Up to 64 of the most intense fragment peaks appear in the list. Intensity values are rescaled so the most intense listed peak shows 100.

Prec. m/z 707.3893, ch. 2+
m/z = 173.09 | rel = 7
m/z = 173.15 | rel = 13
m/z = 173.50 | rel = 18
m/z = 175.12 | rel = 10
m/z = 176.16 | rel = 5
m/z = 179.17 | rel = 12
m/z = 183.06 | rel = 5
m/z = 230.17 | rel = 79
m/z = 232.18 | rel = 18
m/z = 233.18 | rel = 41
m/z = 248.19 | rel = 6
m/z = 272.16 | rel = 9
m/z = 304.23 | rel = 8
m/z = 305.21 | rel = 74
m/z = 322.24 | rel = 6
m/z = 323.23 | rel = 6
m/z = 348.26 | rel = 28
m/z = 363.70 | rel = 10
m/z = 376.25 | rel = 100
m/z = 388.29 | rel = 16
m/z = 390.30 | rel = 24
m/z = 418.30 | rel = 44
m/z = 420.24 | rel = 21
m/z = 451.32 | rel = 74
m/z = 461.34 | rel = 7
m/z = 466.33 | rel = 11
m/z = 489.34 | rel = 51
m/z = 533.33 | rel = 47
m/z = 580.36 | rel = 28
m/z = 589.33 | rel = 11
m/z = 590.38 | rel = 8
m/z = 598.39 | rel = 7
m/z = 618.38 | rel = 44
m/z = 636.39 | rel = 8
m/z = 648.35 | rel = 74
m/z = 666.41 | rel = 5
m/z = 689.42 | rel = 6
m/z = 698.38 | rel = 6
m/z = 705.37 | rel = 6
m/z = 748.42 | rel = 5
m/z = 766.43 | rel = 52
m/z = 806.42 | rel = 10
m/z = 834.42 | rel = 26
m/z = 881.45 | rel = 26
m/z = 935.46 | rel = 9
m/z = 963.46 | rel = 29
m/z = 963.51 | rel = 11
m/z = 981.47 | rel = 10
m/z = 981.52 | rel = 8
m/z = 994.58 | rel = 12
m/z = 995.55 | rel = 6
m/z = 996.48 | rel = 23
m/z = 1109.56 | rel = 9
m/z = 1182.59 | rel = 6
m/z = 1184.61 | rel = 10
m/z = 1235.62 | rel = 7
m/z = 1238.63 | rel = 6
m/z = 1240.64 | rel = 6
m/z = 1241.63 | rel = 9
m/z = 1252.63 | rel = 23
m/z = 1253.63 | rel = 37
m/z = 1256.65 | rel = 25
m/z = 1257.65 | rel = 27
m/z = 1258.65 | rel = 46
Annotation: 451.32: y1, 580.36: y2, 766.43: y4, 881.45: y5, 996.48: y6, 418.30: b1, 533.33: b2, 648.35: b3, 705.37: b4, 834.42: b5, 963.46: b6, 748.42: y4-H2O, 390.30: a1, 806.42: a5, 935.46: a6, 698.38: parent-H2O(2+), 305.21: cleaved tag
Ranked matches:
1) [+304.2071]-LDDGEEK[+304.2071]	0.99
Modifications: a TMTpro tag on the N-terminus and a TMTpro tag on K7
Chemical formula: C48[13C]14H102N10[15N]4O22
Monoisotopic mass: 1412.7644 Da
Share of listed intensity explained: 40%
Bond coverage: 6 of 6
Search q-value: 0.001
Protein match: Liprin-alpha-4 (Ppfia4, Q91Z80)
Position in protein: 966-972
Species: Rattus norvegicus
Order not fixed by the main ion series: none

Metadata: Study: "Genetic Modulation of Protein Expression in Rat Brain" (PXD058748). Origin (species): Rattus norvegicus. Sample conditions: material: whole brain. Protease used: trypsin. Instrument = Orbitrap Fusion; fragmentation = HCD.